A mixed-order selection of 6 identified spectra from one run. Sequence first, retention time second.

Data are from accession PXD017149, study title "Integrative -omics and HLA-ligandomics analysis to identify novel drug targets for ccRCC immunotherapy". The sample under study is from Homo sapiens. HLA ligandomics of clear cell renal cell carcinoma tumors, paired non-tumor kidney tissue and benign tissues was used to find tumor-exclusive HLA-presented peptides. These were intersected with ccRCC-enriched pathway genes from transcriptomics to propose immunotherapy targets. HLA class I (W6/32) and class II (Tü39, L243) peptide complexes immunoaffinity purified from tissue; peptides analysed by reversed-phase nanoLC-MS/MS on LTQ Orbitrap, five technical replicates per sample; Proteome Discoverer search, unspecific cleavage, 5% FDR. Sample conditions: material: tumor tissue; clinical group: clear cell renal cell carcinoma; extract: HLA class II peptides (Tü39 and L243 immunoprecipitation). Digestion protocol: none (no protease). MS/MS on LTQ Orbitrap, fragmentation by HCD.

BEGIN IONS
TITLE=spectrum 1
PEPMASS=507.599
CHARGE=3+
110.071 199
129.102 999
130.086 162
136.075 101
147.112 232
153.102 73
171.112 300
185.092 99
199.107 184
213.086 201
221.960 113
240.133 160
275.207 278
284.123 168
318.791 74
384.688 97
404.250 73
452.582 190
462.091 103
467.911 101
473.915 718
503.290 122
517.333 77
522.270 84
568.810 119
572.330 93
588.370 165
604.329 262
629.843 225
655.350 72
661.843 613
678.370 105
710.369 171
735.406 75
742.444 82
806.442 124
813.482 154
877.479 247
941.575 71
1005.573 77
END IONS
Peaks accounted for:
147.112,y1
275.207,y2
404.250,y3
517.333,y4
588.370,y5
735.406,y6
806.442,y7
877.479,y8
1005.573,y9
503.290,y9++
568.810,y10++
604.329,y11++
661.843,y12++
710.369,y13++
473.915,y13+++
199.107,b2
129.102,y1-H2O
130.086,y1-NH3
742.444,y7-CH4SO
813.482,y8-CH4SO
941.575,y9-CH4SO
572.330,y11-CH4SO++
629.843,y12-CH4SO++
678.370,y13-CH4SO++
384.688,b8-H2O++
171.112,a2
185.092,internal PD-CO
213.086,internal PD
284.123,internal PDA
Likeliest peptide: TPDAMKAAM(ox)ALEKK, probability 99%
RT: 35.7 min

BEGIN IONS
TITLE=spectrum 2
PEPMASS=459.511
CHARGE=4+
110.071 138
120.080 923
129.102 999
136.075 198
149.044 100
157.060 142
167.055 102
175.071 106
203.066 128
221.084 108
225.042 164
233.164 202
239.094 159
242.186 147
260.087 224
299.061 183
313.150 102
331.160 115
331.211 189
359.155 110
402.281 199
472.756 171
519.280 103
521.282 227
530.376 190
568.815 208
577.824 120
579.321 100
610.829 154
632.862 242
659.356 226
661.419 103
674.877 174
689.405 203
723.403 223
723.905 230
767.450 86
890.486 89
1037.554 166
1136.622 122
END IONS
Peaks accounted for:
402.281,y3
530.376,y4
661.419,y5
331.211,y5++
890.486,y7
1037.554,y8
519.280,y8++
1136.622,y9
568.815,y9++
632.862,y10++
689.405,y11++
767.450,y13++
579.321,y15+++
359.155,b4
129.102,y1-H2O
331.160,a4
175.071,internal SD-CO
203.066,internal SD
242.186,internal IK
260.087,internal SDG
120.080,immonium F
Likeliest peptide: VSDGVIKVFNDMKVRK, probability 99%
RT: 44.6 min

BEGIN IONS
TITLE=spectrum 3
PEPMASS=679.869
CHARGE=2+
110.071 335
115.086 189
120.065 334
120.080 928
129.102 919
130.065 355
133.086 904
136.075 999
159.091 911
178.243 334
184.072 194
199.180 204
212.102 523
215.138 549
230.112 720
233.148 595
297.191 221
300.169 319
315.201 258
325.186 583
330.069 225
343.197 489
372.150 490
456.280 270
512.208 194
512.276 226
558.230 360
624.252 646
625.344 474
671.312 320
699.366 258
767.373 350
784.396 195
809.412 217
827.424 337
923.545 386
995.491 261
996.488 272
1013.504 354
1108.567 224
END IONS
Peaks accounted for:
120.065,y1
233.148,y2
230.112,b3
343.197,b4
456.280,b5
699.366,b7
827.424,b8
1013.504,b9
215.138,y2-H2O
212.102,b3-H2O
325.186,b4-H2O
809.412,b8-H2O
995.491,b9-H2O
1108.567,b10-H2O
315.201,a4
300.169,internal WL
372.150,internal NEQ
558.230,internal NEQW
159.091,immonium W
996.488,b9-H2O isotope
Likeliest peptide: GATLINEQWLLT, probability 99%
RT: 83.3 min

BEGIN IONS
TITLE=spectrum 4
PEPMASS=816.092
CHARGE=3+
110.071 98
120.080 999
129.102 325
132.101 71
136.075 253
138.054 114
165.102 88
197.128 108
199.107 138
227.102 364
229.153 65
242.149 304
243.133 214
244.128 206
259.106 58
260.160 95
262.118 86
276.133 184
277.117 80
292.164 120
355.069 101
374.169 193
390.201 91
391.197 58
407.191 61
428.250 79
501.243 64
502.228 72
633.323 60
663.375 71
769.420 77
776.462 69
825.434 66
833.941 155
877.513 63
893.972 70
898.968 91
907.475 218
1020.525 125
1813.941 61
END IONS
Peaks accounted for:
132.101,y1
260.160,y2
633.323,y5
244.128,b3
407.191,b4
663.375,b6
776.462,b7
877.513,b8
769.420,b14++
833.941,b15++
1813.941,b16
907.475,b16++
1020.525,b18++
242.149,y2-H2O
243.133,y2-NH3
390.201,y3-NH3
825.434,b15-NH3++
898.968,b16-NH3++
199.107,internal PE-CO
227.102,internal PE
259.106,internal FE-H2O
262.118,internal NF
276.133,internal FQ
277.117,internal FE
292.164,internal YK
374.169,internal EFP
502.228,internal PEFQ
120.080,immonium F
136.075,immonium Y
Likeliest peptide: SGVYKKLTGKDVNFEFPEFQL, probability 99%
RT: 69.5 min

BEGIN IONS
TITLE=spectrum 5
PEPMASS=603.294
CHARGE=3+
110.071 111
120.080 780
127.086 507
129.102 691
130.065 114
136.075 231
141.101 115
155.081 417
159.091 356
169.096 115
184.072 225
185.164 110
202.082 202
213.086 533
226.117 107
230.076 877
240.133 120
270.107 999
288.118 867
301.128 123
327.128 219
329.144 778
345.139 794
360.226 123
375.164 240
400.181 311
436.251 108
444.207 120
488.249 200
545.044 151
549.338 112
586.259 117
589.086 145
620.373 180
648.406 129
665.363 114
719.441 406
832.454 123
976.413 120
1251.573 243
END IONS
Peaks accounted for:
288.118,y3
345.139,y4
444.207,y5
832.454,y8
230.076,b2
329.144,b3
400.181,b4
586.259,b5
976.413,b8
1251.573,b10
270.107,y3-H2O
327.128,y4-H2O
202.082,a2
127.086,internal GP-CO
155.081,internal GP
213.086,internal PD
301.128,internal WN
360.226,internal FLV
120.080,immonium F
159.091,immonium W
Likeliest peptide: NDVAWNFEKFLVGPDG, probability 99%
RT: 85.6 min

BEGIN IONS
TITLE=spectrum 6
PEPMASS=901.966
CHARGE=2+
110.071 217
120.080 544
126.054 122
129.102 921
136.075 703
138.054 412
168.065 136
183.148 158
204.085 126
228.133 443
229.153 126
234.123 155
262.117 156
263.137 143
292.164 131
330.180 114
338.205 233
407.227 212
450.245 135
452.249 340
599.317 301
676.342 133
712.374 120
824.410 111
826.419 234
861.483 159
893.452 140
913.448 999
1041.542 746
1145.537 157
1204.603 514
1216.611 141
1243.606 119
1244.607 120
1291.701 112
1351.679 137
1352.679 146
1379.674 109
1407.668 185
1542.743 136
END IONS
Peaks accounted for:
450.245,y3
712.374,y5
826.419,y6
913.448,y7
1041.542,y8
1204.603,y9
1351.679,y10
676.342,y10++
338.205,b3
452.249,b4
599.317,b5
893.452,precursor-NH3++
228.133,internal IN
234.123,internal NF-CO
262.117,internal NF
263.137,internal YV
292.164,internal YK
120.080,immonium F
136.075,immonium Y
1352.679,y10 isotope
Likeliest peptide: (pyro)-QIINFYKSNYVQRF, probability 99%
RT: 73.2 min